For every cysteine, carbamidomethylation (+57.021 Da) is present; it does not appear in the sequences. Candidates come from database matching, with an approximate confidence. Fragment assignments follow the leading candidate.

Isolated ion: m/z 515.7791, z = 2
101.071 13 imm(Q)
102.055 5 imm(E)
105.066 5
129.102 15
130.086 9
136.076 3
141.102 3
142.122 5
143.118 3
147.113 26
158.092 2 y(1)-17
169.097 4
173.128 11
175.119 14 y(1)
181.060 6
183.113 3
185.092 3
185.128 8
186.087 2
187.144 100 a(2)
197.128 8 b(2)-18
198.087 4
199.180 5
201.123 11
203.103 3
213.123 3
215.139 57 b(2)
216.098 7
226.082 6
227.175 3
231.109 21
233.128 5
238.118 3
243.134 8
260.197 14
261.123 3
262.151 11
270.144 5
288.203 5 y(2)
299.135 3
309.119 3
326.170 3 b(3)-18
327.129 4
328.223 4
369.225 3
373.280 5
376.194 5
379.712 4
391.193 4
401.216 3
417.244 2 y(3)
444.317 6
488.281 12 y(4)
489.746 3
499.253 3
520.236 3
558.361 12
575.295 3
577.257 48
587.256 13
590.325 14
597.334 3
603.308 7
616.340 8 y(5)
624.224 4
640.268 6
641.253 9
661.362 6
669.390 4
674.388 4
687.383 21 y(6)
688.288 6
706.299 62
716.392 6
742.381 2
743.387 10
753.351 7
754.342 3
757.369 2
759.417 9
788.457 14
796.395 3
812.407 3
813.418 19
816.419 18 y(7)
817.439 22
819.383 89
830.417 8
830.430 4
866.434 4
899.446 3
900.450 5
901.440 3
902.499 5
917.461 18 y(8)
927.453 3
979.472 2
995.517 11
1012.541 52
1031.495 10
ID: LTEAQAELR
Reliability: firm
Modifications: none | Chemical formula: C43H75N13O16 | Theoretical neutral mass: 1029.5455 Da | Mass error: -1.8 ppm | Matched intensity: 27% | Bond coverage: 8 of 8 | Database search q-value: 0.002 | Precursor neutral mass: 1029.544 Da
Probably co-isolated: QNTENALLK (2+), giving y(1) at 147.113 | y(2) at 260.197 | y(3) at 373.280 | y(4) at 444.317 | y(5) at 558.361 | y(8) at 902.499

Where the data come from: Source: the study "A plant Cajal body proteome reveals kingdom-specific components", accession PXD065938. Biological source: Nicotiana benthamiana. Sample conditions: material: leaf nuclear fractions and isolated Cajal bodies; extract: fluorescence-activated sorted nuclei and particles, crosslink reversed; method: label-free, Orbitrap Exploris 480, top20 HCD; pooled peak list. Cleaved with trypsin. Note that fragments of known charge are reported as if singly charged.